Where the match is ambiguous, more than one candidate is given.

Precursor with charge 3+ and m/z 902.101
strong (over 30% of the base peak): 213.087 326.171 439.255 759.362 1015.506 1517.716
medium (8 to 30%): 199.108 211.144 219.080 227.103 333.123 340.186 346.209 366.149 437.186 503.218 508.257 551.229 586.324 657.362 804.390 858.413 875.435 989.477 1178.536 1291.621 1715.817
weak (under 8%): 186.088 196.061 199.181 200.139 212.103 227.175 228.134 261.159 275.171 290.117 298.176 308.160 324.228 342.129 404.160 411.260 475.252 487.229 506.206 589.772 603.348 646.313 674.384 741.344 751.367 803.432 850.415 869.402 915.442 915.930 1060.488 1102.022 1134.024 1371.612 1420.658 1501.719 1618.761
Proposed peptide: DPIIFAM[+15.9949]ANPTPEIM[+31.9898]PDEAKEAGAK
Estimated confidence: 0.90
Formula: C117H186N28O41S2; Intensity explained: 89%; Cleavages seen: 20 of 24; Species: Acetivibrio thermocellus; Measured neutral mass: 2703.281 Da
Ion assignments: b3 (326.171), y14 (1517.716), y10 (1015.506), y14++ (759.362), b4 (439.255), b2 (213.087), y16 (1715.817), y11 (1178.536), internal PE (227.103), internal PEIM[+31.9898] (503.218), internal AM[+15.9949] (219.080), internal PT (199.108), b6 (657.362), b5 (586.324), y16++ (858.413), y12 (1291.621), y10++ (508.257), y4 (346.209), internal PI (211.144), b8 (875.435), internal FAM[+15.9949] (366.149), internal M[+15.9949]AN (333.123), internal PEI (340.186), b9 (989.477), internal FAM[+15.9949]A (437.186), b7 (804.390), b3-H2O (308.160), a3 (298.176), y7 (674.384), a4 (411.260), y8 (803.432), y5 (475.252), internal AM[+15.9949]AN (404.160), internal PII (324.228), y3 (275.171), internal NP (212.103), y11++ (589.772), y2-H2O (200.139), y13 (1420.658), internal II (227.175), internal II-CO (199.181), y6 (603.348), internal AN (186.088), y15 (1618.761), internal AM[+15.9949]A (290.117), y17++ (915.442), internal IF (261.159), y12++ (646.313), internal PDE (342.129)

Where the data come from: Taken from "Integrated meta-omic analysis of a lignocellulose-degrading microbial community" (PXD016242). The sample: organism: SEM1b microbial consortium (Ruminiclostridium thermocellum, Coprothermobacter proteolyticus, Methanothermobacter thermautotrophicus and others); material: cells from culture; medium: spruce cellulose medium; time: 23 h. Protein digestion was performed with trypsin. MS2 spectra: HCD, acquired on Q Exactive.